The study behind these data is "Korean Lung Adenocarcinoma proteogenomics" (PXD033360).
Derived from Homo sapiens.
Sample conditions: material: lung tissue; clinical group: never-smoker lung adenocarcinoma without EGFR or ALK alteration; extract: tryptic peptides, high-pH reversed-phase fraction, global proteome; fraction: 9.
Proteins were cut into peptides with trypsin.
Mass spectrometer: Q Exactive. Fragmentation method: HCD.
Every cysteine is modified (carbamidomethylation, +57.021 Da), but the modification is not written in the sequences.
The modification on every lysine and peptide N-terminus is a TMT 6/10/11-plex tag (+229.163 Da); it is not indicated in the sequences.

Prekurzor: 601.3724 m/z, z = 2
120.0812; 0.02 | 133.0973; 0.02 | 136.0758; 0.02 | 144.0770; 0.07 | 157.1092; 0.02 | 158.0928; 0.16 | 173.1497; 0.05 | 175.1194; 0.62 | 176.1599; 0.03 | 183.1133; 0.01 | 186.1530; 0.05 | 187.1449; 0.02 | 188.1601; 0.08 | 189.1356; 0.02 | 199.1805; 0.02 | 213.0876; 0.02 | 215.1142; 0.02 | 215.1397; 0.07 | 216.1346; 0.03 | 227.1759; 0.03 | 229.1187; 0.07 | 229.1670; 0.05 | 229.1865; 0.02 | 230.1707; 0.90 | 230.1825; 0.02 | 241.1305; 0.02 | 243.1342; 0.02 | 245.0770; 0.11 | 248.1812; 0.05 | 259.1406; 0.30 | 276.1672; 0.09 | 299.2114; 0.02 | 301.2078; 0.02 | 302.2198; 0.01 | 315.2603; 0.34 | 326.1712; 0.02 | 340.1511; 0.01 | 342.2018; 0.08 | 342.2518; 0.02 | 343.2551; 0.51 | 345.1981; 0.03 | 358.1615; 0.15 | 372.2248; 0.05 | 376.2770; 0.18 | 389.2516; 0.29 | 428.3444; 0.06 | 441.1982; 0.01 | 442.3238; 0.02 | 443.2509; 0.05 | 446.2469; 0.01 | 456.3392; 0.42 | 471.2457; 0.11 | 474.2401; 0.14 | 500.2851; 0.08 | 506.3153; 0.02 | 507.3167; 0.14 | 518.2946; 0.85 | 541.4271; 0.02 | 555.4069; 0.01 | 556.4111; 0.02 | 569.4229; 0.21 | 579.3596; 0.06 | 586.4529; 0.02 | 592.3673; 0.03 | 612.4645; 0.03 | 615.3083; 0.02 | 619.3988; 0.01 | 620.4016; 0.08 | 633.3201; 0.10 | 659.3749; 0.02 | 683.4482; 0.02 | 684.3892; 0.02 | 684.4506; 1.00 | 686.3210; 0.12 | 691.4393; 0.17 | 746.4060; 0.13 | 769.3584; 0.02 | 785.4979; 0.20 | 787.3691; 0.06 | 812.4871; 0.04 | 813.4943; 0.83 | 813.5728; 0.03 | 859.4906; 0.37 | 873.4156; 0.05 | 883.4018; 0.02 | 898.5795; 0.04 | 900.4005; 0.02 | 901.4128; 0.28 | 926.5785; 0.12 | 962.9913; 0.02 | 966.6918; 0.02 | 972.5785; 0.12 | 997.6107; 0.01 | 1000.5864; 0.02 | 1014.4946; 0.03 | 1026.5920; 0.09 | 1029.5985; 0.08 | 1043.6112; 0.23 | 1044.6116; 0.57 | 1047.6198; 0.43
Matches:
  LLLDEITR, probability 0.99
Mods: only the fixed ones | Calculated mass: 1200.7281 Da | Mass error: +1.8 ppm | Intensity explained: 68% | Cleavages seen: 7 of 7 | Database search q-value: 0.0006 | Protein match: E3 ubiquitin-protein ligase RNF213 (RNF213, Q63HN8) | Position in protein: 2720-2727 | Observed mass: 1200.730 Da
Labelled peaks: 684.4506 = b4, 230.1707 = cleaved tag, 518.2946 = y4, 813.4943 = b5, 175.1194 = y1, 343.2551 = b1, 456.3392 = b2, 859.4906 = y7, 315.2603 = a1, 259.1406 = y2-NH3, 389.2516 = y3, 569.4229 = b3, 785.4979 = a5, 158.0928 = y1-NH3, 358.1615 = int. LDE, 746.4060 = y6, 926.5785 = b6, 471.2457 = int. LLDE, 245.0770 = int. DE, 633.3201 = y5, 276.1672 = y2, 500.2851 = y4-H2O, 342.2018 = int. LLD, 229.1187 = int. LD, 215.1397 = int. IT, 428.3444 = a2, 372.2248 = y3-NH3, 898.5795 = a6, 592.3673 = prec-H2O++, 227.1759 = int. LL, 243.1342 = int. EI, 199.1805 = int. LL-CO, 615.3083 = y5-H2O, 187.1449 = int. IT-CO, 541.4271 = a3, 157.1092 = y1-H2O, 340.1511 = int. LDE-H2O